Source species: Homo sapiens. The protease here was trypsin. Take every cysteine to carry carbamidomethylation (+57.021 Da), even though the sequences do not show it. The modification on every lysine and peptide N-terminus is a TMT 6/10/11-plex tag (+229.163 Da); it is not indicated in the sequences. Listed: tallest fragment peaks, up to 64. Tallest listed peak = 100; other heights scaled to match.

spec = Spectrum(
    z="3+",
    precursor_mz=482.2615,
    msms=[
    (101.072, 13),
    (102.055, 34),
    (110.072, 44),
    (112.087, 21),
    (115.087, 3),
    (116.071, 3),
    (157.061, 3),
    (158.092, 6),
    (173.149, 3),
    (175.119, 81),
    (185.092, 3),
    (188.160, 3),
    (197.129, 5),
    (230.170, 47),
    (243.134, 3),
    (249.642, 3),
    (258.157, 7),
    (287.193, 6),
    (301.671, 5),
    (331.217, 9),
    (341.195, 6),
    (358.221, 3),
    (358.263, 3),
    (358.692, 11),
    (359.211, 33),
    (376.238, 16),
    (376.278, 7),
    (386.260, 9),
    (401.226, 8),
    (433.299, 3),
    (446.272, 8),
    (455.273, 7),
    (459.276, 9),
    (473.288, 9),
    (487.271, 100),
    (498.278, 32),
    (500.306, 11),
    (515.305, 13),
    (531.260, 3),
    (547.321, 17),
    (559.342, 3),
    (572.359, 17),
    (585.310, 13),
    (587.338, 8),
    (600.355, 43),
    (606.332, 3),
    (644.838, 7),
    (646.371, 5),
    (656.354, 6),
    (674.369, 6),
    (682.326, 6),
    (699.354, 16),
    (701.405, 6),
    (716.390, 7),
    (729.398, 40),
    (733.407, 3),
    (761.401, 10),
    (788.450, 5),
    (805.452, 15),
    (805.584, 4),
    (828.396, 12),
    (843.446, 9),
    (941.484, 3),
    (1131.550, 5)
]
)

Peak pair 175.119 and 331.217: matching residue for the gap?
The match is arginine (R): gap 156.098, residue mass 156.101.

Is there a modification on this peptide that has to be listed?
No modifications to list.

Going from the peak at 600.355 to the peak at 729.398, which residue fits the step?
gap=129.043; residue=glutamate (E); residue mass=129.043

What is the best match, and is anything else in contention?
EQLENSPSRR
Confidence: 0.99
Runners-up: none close

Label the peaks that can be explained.
175.119 y1; 331.217 y2; 515.305 y4; 258.157 y4++; 301.671 y5++; 716.390 y6; 358.692 y6++; 359.211 b1; 487.271 b2; 600.355 b3; 729.398 b4; 843.446 b5; 158.092 y1-NH3; 401.226 y3-NH3; 498.278 y4-NH3; 249.642 y4-NH3++; 585.310 y5-NH3; 699.354 y6-NH3; 828.396 y7-NH3; 941.484 y8-NH3; 459.276 a2; 572.359 a3; 701.405 a4; 185.092 int. SP; 243.134 int. LE; 341.195 int. PSR; 101.072 imm(Q); 102.055 imm(E); 112.087 imm(R-NH3); 230.170 intact tag

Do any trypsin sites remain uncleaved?
1 skipped, after R9.

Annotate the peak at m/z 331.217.
The peak at m/z 331.217 comes from y2, that is, the last 2 residues (RR), charge 1+.

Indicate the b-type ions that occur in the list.
b1, b2, b3, b4 and b5.

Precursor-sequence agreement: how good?
Taking 482.2617 as the calculated m/z, the error equals -0.4 ppm.